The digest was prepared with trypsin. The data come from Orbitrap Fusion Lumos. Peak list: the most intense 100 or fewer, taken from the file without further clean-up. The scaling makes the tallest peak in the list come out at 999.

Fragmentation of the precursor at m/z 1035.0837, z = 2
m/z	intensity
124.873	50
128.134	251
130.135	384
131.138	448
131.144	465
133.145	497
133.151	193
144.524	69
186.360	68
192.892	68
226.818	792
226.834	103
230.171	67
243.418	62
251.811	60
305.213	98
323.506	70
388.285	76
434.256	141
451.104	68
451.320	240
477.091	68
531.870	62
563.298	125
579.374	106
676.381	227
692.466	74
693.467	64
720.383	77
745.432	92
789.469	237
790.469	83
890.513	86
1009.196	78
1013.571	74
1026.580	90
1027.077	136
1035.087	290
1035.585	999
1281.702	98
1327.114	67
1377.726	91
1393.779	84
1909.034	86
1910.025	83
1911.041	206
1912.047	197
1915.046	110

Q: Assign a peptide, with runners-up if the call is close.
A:
#1 (+304.21)-EELLTTQEELQK(+304.21): high, 99%

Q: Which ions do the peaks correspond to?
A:
  128.134 tag reporter
  130.135 tag reporter
  131.138 tag reporter
  131.144 tag reporter
  133.145 tag reporter
  133.151 tag reporter
  305.213 cleaved tag
  434.256 b1
  451.320 y1
  563.298 b2
  579.374 y2
  676.381 b3
  692.466 y3
  693.467 y3 M+1
  745.432 y10-NH3^2
  789.469 b4
  790.469 b4 M+1
  890.513 b5
  1026.580 precursor-NH3^2
  1027.077 precursor-NH3^2 M+1
  1035.087 precursor^2
  1377.726 b9
  1393.779 y9

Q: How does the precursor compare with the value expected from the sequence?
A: Theoretical m/z = 1035.0847, thus error = -1.0 ppm.

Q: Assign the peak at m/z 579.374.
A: At m/z 579.374 the ion is y2, which denotes the last 2 residues (QK), charge 1+.

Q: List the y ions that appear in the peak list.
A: y1, y2, y3 and y9.